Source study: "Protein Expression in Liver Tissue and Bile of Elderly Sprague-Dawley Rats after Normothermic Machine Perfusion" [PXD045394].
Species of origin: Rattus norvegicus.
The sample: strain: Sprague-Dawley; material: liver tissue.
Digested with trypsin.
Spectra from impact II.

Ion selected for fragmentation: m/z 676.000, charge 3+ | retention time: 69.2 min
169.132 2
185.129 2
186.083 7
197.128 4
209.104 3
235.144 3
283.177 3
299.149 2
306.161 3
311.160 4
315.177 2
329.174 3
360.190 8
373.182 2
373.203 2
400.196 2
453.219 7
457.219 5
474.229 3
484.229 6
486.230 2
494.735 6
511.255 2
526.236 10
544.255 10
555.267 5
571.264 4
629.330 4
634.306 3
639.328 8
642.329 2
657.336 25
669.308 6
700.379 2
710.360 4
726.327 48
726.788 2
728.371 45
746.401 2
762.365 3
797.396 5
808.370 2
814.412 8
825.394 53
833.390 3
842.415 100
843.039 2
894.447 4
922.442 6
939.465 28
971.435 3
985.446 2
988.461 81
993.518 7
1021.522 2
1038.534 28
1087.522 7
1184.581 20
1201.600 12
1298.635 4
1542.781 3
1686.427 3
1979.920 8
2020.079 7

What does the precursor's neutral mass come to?
2024.978 Da. Working: subtract the proton mass 1.00728 from the m/z, then multiply by 3.

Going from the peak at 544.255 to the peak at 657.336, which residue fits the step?
The spacing of 113.081 matches leucine or isoleucine (L/I), whose residue mass is 113.084.

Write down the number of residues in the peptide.
It contains 19 residues.

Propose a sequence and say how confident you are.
{"HATFSIANPVYVGNAAWAH": 0.99}

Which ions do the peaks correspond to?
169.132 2 int. PV-28
185.129 2 int. IA
186.083 7 ?
197.128 4 int. PV
209.104 3 b2
235.144 3 ?
283.177 3 ?
299.149 2 ?
306.161 3 ?
311.160 4 ?
315.177 2 ?
329.174 3 b6^2+
360.190 8 int. PVY
373.182 2 ?
373.203 2 ?
400.196 2 int. AAWA
453.219 7 ?
457.219 5 b4
474.229 3 ?
484.229 6 y4
486.230 2 y9-17^2+
494.735 6 y9^2+
511.255 2 b10-17^2+
526.236 10 b5-18
544.255 10 b5
555.267 5 y5
571.264 4 ?
629.330 4 ?
634.306 3 ?
639.328 8 b6-18
642.329 2 b12-17^2+
657.336 25 b6
669.308 6 y6
700.379 2 a7
710.360 4 b7-18
726.327 48 y7
726.788 2 ?
728.371 45 b7
746.401 2 ?
762.365 3 ?
797.396 5 ?
808.370 2 y8-17
814.412 8 ?
825.394 53 y8
833.390 3 ?
842.415 100 b8
843.039 2 ?
894.447 4 ?
922.442 6 b9-17
939.465 28 b9
971.435 3 y9-17
985.446 2 ?
988.461 81 y9
993.518 7 ?
1021.522 2 b10-17
1038.534 28 b10
1087.522 7 y10
1184.581 20 y11
1201.600 12 b11
1298.635 4 y12
1542.781 3 b15
1686.427 3 ?
1979.920 8 ?
2020.079 7 ?

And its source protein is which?
NADPH-dependent 3-keto-steroid reductase Hsd3b5 (Hsd3b5, P27364), residues 215 to 233; number of other genes with the same peptide: 1.

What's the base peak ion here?
What appears at m/z 842.415 is b8, namely the first 8 residues (HATFSIAN), charge 1+.

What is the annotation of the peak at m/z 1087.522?
Identity of m/z 1087.522: y10 - the last 10 residues (VYVGNAAWAH), charge 1+.